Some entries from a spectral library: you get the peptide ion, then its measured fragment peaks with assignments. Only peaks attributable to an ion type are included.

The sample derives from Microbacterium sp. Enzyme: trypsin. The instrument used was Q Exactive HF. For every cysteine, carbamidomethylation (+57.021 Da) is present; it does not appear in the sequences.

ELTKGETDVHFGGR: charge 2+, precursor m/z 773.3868
(212.139,9) (TK-H2O internal)
(215.138,27) (a2)
(230.150,43) (TK internal)
(243.132,8) (b2)
(289.161,11) (y3)
(436.232,14) (y4)
(573.288,15) (y5)
(672.359,15) (y6)
(787.381,10) (y7)
(888.431,24) (y8)
(1074.494,100) (y10)
(1202.582,14) (y11)
(1303.629,10) (y12)
Est. probability: 0.99

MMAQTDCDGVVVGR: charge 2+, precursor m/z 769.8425
(175.119,21) (y1)
(200.103,29) (AQ internal)
(203.085,5) (MA internal)
(232.141,56) (y2)
(235.093,84) (a2)
(263.089,65) (b2)
(331.142,10) (MAQ internal)
(331.209,34) (y3)
(334.124,31) (b3)
(430.279,39) (y4)
(586.369,54) (y6)
(701.393,18) (y7)
(861.429,53) (y8)
(976.455,44) (y9)
(1077.499,100) (y10)
(1188.529,15) (y11-NH3)
(1205.545,22) (y11)
(1276.593,53) (y12)
Est. probability: 0.99